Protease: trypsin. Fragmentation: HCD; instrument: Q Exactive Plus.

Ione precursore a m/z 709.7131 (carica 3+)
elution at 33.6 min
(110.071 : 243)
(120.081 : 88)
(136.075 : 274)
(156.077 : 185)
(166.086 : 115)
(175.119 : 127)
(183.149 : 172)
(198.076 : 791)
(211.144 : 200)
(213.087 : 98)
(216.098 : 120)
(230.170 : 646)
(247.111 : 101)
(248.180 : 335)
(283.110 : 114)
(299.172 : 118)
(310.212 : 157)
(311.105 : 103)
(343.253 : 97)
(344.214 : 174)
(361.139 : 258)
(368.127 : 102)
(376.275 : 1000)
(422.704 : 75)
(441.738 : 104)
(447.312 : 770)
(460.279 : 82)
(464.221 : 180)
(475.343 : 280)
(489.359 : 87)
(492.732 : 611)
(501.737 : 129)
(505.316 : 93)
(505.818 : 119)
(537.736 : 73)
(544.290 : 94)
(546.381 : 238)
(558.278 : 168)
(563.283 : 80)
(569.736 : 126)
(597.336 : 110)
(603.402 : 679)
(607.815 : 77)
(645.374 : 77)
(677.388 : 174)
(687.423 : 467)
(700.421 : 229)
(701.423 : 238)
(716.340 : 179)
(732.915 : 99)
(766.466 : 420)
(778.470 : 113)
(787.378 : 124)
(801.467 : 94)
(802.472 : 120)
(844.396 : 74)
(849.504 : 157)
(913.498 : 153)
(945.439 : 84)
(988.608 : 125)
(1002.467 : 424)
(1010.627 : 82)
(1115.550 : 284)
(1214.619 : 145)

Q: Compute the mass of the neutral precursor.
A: (m/z − 1.00728) × 3 = 2126.117 Da.

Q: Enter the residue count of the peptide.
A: 17 residues in total.

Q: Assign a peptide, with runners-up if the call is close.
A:
1. [TMT6plex]-DAQGDAGTGLVM[Oxidation]YGVAK[TMT6plex], 99%

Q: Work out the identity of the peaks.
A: y1 +K[TMT6plex] at 376.275, y2 +A at 447.312, y3 +V at 546.381, y4 +G at 603.402, y5 +Y at 766.466, y6 +M[Oxidation] at 913.498, b3 +[TMT6plex]-DAQ at 544.290, b5 +GD at 716.340, b6 +A at 787.378, b7 +G at 844.396, b8 +T at 945.439, b9 +G at 1002.467, b10 +L at 1115.550, b11 +V at 1214.619, y6-64 at 849.504, internal GTG at 216.098, internal M[Oxidation]YG at 368.127, imm Y at 136.075, whole tag at 230.170

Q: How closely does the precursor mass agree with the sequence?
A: From the calculated m/z, 709.7101, an error of +4.3 ppm follows.

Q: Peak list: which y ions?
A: y1, y2, y3, y4, y5 and y6.

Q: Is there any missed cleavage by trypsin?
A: There are none.

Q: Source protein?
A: HprK-related kinase B (E8L03_06210, A0ABX6NER6), residues 203 to 219.